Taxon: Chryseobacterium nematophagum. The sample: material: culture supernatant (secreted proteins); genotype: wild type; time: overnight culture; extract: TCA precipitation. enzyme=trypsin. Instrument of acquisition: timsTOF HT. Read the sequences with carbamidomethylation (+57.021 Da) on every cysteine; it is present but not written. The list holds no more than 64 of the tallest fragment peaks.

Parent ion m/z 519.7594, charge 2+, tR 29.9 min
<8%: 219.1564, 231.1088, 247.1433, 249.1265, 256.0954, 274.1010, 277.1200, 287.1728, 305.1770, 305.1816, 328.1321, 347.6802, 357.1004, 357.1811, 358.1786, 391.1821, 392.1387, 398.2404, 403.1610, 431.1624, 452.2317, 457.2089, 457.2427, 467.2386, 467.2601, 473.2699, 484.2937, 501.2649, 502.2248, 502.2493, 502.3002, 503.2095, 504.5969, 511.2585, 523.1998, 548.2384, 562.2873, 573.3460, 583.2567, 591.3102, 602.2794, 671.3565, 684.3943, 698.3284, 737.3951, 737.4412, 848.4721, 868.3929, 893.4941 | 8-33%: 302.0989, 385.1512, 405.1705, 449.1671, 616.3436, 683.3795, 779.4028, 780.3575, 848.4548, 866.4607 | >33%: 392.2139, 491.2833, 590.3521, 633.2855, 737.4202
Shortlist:
  GDEFVVSSAK (prob. 99%)
Modifications: none; Elemental formula: C45H71N11O17; Calculated mass: 1037.5029 Da; Mass error: +1.3 ppm; Share of listed intensity explained: 59%; Cleavages seen: 6 of 9; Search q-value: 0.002; Precursor neutral mass: 1037.504 Da; Order not fixed by the main ion series: G1-D2, S8-K10
Annotated peaks:
ion	m/z
internal FV	247.1433
a3	274.1010
internal EF	277.1200
y3-H2O	287.1728
b3	302.0989
y3	305.1816
y4	392.2139
b4	449.1671
y5-H2O	473.2699
y5	491.2833
b5	548.2384
y6	590.3521
y7	737.4202
y8-H2O	848.4548
y8	866.4607